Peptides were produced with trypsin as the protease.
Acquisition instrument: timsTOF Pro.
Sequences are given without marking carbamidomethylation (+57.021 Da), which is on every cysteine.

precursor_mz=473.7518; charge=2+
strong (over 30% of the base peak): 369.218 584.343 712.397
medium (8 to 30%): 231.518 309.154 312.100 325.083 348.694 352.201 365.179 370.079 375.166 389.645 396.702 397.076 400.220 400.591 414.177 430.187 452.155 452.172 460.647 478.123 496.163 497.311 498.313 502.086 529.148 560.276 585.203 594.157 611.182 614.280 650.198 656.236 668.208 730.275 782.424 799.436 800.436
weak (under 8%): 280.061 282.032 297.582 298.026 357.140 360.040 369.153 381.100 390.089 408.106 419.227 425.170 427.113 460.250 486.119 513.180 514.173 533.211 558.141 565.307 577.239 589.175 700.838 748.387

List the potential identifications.
1) FSQSKPPR, 0.99

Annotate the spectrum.
y3+ = 369.218, y4+ = 497.311, y5+ = 584.343, y6+ = 712.397, y7+ = 799.436, y7++ = 400.220, b5-H2O+ = 560.276, y7+ 13C = 800.436

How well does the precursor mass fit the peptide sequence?
By calculation the m/z is 473.7589, which means an error of -15.0 ppm.